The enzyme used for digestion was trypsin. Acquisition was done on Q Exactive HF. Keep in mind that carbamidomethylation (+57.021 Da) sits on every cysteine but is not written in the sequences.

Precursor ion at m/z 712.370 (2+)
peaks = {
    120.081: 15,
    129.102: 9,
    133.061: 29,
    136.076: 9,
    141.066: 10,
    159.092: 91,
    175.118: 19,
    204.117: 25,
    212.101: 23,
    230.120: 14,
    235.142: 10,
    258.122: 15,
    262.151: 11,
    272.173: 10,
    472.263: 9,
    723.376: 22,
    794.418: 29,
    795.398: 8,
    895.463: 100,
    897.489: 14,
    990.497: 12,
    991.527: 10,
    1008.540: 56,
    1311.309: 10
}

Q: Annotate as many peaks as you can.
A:
y8+ 895.463
imm W 159.092
y9+ 1008.540
y7+ 794.418
b3-H2O+ 212.101
y6+ 723.376
y1+ 175.118
imm F 120.081
int. AW 258.122
y2+ 262.151
y9-NH3+ 991.527
b2-H2O+ 141.066

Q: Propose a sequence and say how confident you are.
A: GTAWLTASNFISR
How sure: 0.99

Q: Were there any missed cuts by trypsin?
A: Zero missed sites.

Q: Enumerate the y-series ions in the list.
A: y1, y2, y6, y7, y8 and y9.

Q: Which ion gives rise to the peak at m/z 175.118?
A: m/z 175.118 corresponds to y1+, i.e. the last residue (R), charge 1+.

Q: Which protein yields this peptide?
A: Polysaccharide biosynthesis protein (SP_1529, A0A0H2UR31), residues 4 to 16.